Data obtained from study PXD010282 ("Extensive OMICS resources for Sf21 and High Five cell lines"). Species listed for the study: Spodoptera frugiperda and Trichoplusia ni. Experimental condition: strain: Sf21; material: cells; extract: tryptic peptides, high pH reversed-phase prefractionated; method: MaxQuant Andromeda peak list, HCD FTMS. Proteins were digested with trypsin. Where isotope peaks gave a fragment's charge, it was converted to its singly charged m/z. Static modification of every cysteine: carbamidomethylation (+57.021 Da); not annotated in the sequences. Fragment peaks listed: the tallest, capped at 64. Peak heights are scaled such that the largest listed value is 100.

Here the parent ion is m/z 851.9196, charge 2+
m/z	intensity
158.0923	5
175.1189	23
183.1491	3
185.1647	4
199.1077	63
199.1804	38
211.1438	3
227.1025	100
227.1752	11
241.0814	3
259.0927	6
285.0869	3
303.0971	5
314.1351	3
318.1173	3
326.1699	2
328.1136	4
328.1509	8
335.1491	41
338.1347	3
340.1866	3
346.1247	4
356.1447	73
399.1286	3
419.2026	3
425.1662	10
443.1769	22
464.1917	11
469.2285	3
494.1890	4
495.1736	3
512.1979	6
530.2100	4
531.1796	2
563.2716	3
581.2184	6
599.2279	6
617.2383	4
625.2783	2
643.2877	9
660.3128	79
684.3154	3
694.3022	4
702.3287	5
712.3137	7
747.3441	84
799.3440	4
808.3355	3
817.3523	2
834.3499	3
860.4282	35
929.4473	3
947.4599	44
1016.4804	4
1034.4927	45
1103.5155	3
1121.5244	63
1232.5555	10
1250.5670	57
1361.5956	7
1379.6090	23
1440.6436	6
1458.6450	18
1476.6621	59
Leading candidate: LLPEESSSLSPVECR
Assignment confidence: 99%
Mods: only the fixed ones
Elemental formula: C71H119N19O27S
Monoisotopic mass: 1701.8244 Da
Mass error: +0.2 ppm
Share of listed intensity explained: 90%
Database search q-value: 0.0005
Organism: Spodoptera frugiperda
Neutral mass: 1701.825 Da
Order not fixed by the main ion series: P11-V12
What each peak is: 175.1189 = y1 | 335.1491 = y2 | 464.1917 = y3 | 660.3128 = y5 | 747.3441 = y6 | 860.4282 = y7 | 947.4599 = y8 | 1034.4927 = y9 | 1121.5244 = y10 | 1250.5670 = y11 | 1379.6090 = y12 | 1476.6621 = y13 | 227.1752 = b2 | 158.0923 = y1-NH3 | 643.2877 = y5-NH3 | 929.4473 = y8-H2O | 1016.4804 = y9-H2O | 1103.5155 = y10-H2O | 1232.5555 = y11-H2O | 1361.5956 = y12-H2O | 1458.6450 = y13-H2O | 199.1804 = a2 | 183.1491 = int LP-CO | 199.1077 = int PE-CO | 211.1438 = int LP | 227.1025 = int PE | 241.0814 = int EE-H2O | 259.0927 = int EE | 326.1699 = int PVE | 328.1136 = int EES-H2O | 338.1347 = int PEE-H2O | 340.1866 = int LPE | 346.1247 = int EES | 356.1447 = int PEE | 443.1769 = int PEES | 469.2285 = int LPEE | 530.2100 = int PEESS | 617.2383 = int PEESSS